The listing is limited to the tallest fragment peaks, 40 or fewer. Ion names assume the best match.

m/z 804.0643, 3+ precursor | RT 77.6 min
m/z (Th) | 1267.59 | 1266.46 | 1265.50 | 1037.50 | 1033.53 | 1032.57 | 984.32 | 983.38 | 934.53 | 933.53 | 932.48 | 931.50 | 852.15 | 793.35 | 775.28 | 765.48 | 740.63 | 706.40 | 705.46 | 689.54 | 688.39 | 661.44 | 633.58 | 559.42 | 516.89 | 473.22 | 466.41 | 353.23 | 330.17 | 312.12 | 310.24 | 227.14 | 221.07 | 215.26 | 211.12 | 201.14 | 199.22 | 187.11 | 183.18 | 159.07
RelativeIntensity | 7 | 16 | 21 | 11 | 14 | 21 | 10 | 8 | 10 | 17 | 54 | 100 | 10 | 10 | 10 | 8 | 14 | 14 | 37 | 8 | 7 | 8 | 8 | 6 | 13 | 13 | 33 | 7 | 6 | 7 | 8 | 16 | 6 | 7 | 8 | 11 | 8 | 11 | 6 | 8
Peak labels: [(310.24, "y2 +YK"), (705.46, "y7"), (353.23, "y7^2"), (931.50, "y9 +PE"), (466.41, "y9^2"), (1032.57, "y10 +T"), (516.89, "y10^2"), (983.38, "y19^2"), (187.11, "b2 +VS"), (793.35, "b10"), (1037.50, "b12 +PF"), (1265.50, "b14 +LD"), (633.58, "b14^2"), (740.63, "b16^2 +LT"), (227.14, "b3-NH3"), (775.28, "b10-H2O"), (159.07, "a2"), (932.48, "y9 M+1"), (1033.53, "y10 M+1"), (1266.46, "b14 M+1")]
Best hit: VSGGSGSSSSPFLDLTPEPGAAVYK (90%)
Modifications: none | Explained intensity: 70% | Bonds covered: 9 of 24 | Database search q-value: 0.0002 | Source protein: PH and SEC7 domain-containing protein 1 (Psd, Q5DTT2) | Location: 735-759 | Precursor neutral mass: 2409.171 Da | Order not shown by the fragments: V1-S2, G3-G6, P11-F12, L13-D14, P17-E18, P19-V23, Y24-K25

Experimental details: Source species: Mus musculus. The study seeks binding partners of the synaptic protein CTNND2 (delta-catenin) in developing synapses. Synaptic membrane fractions from postnatal day 15 mouse brains were immunoprecipitated with an anti-CTNND2 antibody or control rabbit IgG, and the bound proteins were identified by LC-MS/MS. Conditions of this sample: strain: Swiss; material: brain synaptic membrane fraction; time: postnatal day 15. The digest was prepared with trypsin. The instrument was Orbitrap Fusion, and the fragmentation method was HCD. Low-resolution MS/MS; allow 0.5 m/z on fragment masses.